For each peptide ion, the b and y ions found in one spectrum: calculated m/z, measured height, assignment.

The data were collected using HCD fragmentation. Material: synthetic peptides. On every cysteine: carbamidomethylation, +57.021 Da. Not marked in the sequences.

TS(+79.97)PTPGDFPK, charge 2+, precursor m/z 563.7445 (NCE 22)
244.17[60] [y2]
269.05[200] [b2]
391.23[50] [y3]
429.72[140] [y8^2]
467.15[20] [b4]
506.26[50] [y4]
513.22[10] [y9^2]
563.28[1000] [y5]
660.34[220] [y6]
736.25[20] [b7]
761.38[40] [y7]
858.44[230] [y8]

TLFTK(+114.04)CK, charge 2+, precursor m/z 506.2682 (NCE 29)
147.11[90] [y1]
215.14[330] [b2]
307.14[110] [y2]
362.21[20] [b3]
399.20[120] [y5^2]
455.74[30] [y6^2]
549.28[180] [y3]
650.33[350] [y4]
797.40[1000] [y5]
910.48[20] [y6]

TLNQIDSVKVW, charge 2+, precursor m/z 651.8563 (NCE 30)
205.10[729] [y1]
215.14[1000] [b2]
304.17[427] [y2]
329.18[281] [b3]
432.26[719] [y3]
457.24[500] [b4]
531.33[115] [y4]
544.79[73] [y9^2]
570.32[198] [b5]
618.36[229] [y5]
685.35[62] [b6]
733.39[833] [y6]
772.38[42] [b7]
846.47[729] [y7]
871.45[146] [b8]
974.53[271] [y8]
1088.57[635] [y9]
1098.62[240] [b10]

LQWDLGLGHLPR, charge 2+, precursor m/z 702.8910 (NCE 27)
175.12[110] [y1]
242.15[860] [b2]
272.17[360] [y2]
385.26[120] [y3]
428.23[60] [b3]
431.77[70] [y8^2]
489.28[30] [y9^2]
522.31[80] [y4]
543.26[160] [b4]
579.34[430] [y5]
582.32[580] [y10^2]
646.35[180] [y11^2]
656.34[50] [b5]
692.42[130] [y6]
713.36[80] [b6]
749.44[690] [y7]
826.45[60] [b7]
862.53[390] [y8]
977.55[380] [y9]
1020.53[120] [b9]
1133.61[180] [b10]
1163.63[1000] [y10]